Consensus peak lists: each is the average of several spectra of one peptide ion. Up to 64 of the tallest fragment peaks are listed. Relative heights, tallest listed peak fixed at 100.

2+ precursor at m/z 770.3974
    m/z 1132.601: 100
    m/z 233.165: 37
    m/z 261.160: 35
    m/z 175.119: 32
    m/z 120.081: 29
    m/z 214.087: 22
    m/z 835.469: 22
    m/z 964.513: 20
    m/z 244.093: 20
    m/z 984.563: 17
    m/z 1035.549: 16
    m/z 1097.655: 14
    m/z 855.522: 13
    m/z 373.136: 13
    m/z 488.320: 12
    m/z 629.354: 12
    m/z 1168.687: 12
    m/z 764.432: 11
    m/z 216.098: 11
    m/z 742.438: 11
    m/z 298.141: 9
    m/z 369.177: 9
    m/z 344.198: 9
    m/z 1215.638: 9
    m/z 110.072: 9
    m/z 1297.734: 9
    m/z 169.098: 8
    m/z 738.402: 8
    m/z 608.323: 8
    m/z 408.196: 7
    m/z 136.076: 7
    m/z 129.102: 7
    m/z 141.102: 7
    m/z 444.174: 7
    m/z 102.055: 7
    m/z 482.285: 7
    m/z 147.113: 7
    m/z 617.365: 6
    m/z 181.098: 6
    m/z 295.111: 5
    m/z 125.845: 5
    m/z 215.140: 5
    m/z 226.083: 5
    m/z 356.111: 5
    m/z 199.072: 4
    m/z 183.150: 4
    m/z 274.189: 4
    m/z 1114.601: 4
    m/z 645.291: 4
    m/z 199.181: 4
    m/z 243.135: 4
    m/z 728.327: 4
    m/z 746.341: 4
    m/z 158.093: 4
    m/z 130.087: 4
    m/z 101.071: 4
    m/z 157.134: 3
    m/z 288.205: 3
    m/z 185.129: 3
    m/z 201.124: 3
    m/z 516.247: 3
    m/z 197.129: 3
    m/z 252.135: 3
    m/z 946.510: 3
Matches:
* IFM(+15.99)PAEAFETLVR (99%)
Elemental formula: C71H110N16O20S; Calculated mass: 1538.7803 Da; Intensity explained: 61%; Bonds covered: 10 of 12; Residues whose order the peaks leave open: I1-F2, T10-L11
Matched peaks:
y10: 1132.601
a2: 233.165
b2: 261.160
y1: 175.119
Imm-F: 120.081
y7: 835.469
y8: 964.513
y9: 1035.549
y4: 488.320
y6: 764.432
int. PAE: 298.141
int. PAEA: 369.177
b3-CH4SO: 344.198
y11-CH4SO: 1215.638
int. PA: 169.098
prec-CH4SO 2+: 738.402
b3: 408.196
int. PA-CO: 141.102
Imm-E: 102.055
y5: 617.365
int. FM(+15.99): 295.111
int. TL: 215.140
y2: 274.189
y10-H2O: 1114.601
int. PAEAFE: 645.291
y1-NH3: 158.093
int. PAEAF: 516.247
int. TL-H2O: 197.129
y8-H2O: 946.510

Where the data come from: The sample was obtained from Escherichia coli. These are HCD spectra.